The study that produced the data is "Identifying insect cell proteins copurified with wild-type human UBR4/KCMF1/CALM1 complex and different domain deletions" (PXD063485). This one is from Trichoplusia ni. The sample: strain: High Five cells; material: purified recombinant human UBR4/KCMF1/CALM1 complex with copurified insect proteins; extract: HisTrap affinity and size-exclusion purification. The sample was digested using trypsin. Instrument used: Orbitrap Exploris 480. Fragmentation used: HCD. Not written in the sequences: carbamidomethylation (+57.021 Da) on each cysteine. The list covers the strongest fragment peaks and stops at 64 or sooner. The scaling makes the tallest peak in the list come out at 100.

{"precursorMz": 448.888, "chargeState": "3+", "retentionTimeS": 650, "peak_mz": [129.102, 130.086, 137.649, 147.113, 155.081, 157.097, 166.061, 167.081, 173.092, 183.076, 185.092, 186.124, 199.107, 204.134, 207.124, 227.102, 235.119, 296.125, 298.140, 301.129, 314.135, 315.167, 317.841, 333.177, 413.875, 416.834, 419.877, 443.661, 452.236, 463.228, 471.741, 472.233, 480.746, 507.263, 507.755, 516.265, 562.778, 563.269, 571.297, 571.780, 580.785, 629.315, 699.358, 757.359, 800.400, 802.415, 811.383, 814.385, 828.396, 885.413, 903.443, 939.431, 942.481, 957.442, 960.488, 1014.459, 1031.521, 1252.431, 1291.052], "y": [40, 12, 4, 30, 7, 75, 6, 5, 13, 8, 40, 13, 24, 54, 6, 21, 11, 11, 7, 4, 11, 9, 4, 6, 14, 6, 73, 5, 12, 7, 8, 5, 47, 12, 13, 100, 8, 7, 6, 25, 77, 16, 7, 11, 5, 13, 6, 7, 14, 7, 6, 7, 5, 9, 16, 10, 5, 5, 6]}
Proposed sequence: SPEAGTGRQQEGK (0.99)
Calculated monoisotopic mass: 1343.6430 Da; Bond coverage: 9 of 12; Measured neutral mass: 1343.642 Da
Annotation: y1-18 = 129.102, y1-17 = 130.086, y1 = 147.113, a2 = 157.097, b2-18 = 167.081, b2 = 185.092, y2-18 = 186.124, internal PE-28 = 199.107, y2 = 204.134, internal PE = 227.102, b3-18 = 296.125, internal PEA = 298.140, b3 = 314.135, y3-18 = 315.167, y3 = 333.177, y12(3+) = 419.877, y8(2+) = 452.236, y9-18(2+) = 471.741, y9-17(2+) = 472.233, y9(2+) = 480.746, y10-18(2+) = 507.263, y10-17(2+) = 507.755, y10(2+) = 516.265, y11-18(2+) = 571.780, y11(2+) = 580.785, y12(2+) = 629.315, y7 = 802.415, y9-18 = 942.481, y9 = 960.488, y10 = 1031.521